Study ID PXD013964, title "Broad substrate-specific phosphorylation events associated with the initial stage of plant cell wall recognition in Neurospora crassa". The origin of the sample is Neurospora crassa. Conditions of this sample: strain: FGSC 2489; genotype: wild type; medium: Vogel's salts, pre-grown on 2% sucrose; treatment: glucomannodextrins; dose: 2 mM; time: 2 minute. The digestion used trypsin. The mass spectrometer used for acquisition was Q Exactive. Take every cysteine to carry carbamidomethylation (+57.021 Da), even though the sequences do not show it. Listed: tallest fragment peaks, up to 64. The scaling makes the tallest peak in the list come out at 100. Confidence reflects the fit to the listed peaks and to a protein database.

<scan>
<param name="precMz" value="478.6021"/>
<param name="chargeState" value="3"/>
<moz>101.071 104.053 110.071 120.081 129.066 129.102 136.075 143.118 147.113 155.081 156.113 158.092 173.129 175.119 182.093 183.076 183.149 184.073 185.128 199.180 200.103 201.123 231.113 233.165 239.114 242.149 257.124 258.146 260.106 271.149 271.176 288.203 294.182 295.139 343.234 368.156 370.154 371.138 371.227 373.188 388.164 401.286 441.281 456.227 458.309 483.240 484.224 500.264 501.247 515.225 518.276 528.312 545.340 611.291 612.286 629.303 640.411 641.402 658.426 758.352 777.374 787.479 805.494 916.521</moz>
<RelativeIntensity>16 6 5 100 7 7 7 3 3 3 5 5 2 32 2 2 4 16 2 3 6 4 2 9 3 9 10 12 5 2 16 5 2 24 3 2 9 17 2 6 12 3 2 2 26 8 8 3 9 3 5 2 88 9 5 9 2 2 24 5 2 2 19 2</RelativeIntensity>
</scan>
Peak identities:
y1+ 175.119
y2+ 288.203
y3+ 401.286
y4+ 458.309
y5+ 545.340
y6+ 658.426
y7+ 805.494
b2+ 200.103
b3+ 257.124
b4+ 388.164
b5+ 501.247
b6+ 629.303
y1-NH3+ 158.092
y2-NH3+ 271.176
y4-NH3+ 441.281
y5-NH3+ 528.312
y6-H2O+ 640.411
y6-NH3+ 641.402
y7-H2O+ 787.479
y8-NH3+ 916.521
b2-H2O+ 182.093
b2-NH3+ 183.076
b3-H2O+ 239.114
b4-H2O+ 370.154
b4-NH3+ 371.138
b5-H2O+ 483.240
b5-NH3+ 484.224
b6-H2O+ 611.291
b6-NH3+ 612.286
a1+ 101.071
int AG 129.066
int LS-CO 173.129
int LS 201.123
int LQ 242.149
int LSG 258.146
int AGM 260.106
int LSGI 371.227
int MLQ 373.188
M immonium 104.053
F immonium 120.081
Candidate: QAGMLQFLSGILR, 0.99
Mods: none
Formula: C64H108N18O17S
Calculated monoisotopic mass: 1432.7861 Da
Precursor error: -1.1 ppm
Share of listed intensity explained: 81%
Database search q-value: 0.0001
Protein match: Coatomer subunit gamma (NCU01992, Q7SFN9)
Organism: Neurospora crassa
Stretches of unproven order: Q1-A2